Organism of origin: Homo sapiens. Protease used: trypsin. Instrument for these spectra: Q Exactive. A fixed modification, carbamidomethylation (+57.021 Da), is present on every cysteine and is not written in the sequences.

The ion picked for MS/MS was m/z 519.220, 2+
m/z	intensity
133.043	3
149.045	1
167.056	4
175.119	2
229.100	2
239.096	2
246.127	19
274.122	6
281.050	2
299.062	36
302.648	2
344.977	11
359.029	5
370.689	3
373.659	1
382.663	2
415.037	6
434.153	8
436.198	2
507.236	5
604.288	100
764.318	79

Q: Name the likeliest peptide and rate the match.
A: CLCPATCR (0.99)

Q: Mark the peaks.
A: 175.119 -> y(1); 436.198 -> y(3); 507.236 -> y(4); 604.288 -> y(5); 302.648 -> y(5)++; 764.318 -> y(6); 382.663 -> y(6)++; 274.122 -> b(2); 434.153 -> b(3); 373.659 -> y(6)-H2O++; 133.043 -> a(1); 246.127 -> a(2)

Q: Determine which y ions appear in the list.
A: y1, y3, y4, y5 and y6.